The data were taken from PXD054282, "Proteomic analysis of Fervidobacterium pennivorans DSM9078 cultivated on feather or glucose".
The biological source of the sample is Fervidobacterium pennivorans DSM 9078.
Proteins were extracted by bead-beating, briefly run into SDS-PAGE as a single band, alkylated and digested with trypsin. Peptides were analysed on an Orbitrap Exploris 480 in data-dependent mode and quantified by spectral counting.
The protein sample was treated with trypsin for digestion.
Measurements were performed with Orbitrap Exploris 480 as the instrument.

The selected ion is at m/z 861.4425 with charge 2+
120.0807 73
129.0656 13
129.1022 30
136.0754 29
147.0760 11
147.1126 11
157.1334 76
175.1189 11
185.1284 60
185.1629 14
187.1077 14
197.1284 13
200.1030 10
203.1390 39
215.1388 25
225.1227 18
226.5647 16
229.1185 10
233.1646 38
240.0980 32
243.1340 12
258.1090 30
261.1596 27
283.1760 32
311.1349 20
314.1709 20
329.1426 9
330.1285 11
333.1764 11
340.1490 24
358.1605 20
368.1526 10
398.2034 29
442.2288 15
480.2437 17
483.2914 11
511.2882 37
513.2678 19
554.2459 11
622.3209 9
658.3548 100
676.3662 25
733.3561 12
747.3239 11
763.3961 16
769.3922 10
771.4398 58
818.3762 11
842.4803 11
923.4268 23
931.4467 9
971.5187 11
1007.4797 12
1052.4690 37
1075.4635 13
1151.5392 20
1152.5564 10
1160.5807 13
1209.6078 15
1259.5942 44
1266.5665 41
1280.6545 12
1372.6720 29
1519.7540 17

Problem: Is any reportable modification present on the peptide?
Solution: Nope.

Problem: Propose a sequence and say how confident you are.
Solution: AIEQAGYEPGKDIFIA
Certainty: almost certain, 99%

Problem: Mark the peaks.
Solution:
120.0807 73 immonium F
129.0656 13 ?
129.1022 30 ?
136.0754 29 immonium Y
147.0760 11 ?
147.1126 11 ?
157.1334 76 a2
175.1189 11 ?
185.1284 60 b2
185.1629 14 ?
187.1077 14 ?
197.1284 13 ?
200.1030 10 ?
203.1390 39 y2
215.1388 25 ?
225.1227 18 ?
226.5647 16 ?
229.1185 10 ?
233.1646 38 ?
240.0980 32 ?
243.1340 12 ?
258.1090 30 ?
261.1596 27 ?
283.1760 32 int(PGK)
311.1349 20 ?
314.1709 20 b3
329.1426 9 ?
330.1285 11 ?
333.1764 11 ?
340.1490 24 ?
358.1605 20 ?
368.1526 10 ?
398.2034 29 int(PGKD)
442.2288 15 b4
480.2437 17 ?
483.2914 11 ?
511.2882 37 int(PGKDI)
513.2678 19 b5
554.2459 11 ?
622.3209 9 ?
658.3548 100 int(PGKDIF)
676.3662 25 ?
733.3561 12 b7
747.3239 11 ?
763.3961 16 ?
769.3922 10 y14++
771.4398 58 ?
818.3762 11 ?
842.4803 11 y8-H2O
923.4268 23 ?
931.4467 9 ?
971.5187 11 y9-H2O
1007.4797 12 ?
1052.4690 37 ?
1075.4635 13 ?
1151.5392 20 ?
1152.5564 10 ?
1160.5807 13 ?
1209.6078 15 y11
1259.5942 44 b12
1266.5665 41 ?
1280.6545 12 y12
1372.6720 29 b13
1519.7540 17 b14

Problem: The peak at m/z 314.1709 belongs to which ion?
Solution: Identity of m/z 314.1709: b3 - the first 3 residues (AIE), charge 1+.

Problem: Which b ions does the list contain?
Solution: b2, b3, b4, b5, b7, b12, b13 and b14.

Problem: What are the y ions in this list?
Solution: y2, y11, y12 and y14.

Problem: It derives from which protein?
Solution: Enolase (eno, H9UEN1), residues 226 to 241.